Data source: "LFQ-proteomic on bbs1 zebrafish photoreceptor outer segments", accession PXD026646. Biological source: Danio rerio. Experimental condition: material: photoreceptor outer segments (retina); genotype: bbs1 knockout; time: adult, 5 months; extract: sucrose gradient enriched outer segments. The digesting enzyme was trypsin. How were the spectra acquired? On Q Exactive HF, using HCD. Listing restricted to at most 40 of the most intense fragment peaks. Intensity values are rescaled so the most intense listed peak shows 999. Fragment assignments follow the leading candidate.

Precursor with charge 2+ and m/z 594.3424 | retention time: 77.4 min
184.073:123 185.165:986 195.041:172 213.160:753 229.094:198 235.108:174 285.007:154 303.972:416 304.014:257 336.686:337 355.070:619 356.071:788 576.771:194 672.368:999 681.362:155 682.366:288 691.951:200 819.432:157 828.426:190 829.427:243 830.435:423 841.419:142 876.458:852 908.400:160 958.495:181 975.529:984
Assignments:
ion	m/z
y_6	672.37
y_6²⁺	336.69
y_7	819.43
y_8	876.46
y_9	975.53
b_2	213.16
y_9-NH3	958.50
a_2	185.17
Candidate: IVVGFPEGLTR (confidence 90%)
Monoisotopic mass: 1186.6710 Da | Matched intensity: 52% | Backbone bonds with an ion: 4 of 10 | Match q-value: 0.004 | Protein match: Cell adhesion molecule 1 (cadm1b, B0F6R1) | Protein's organism: Danio rerio | Measured neutral mass: 1186.670 Da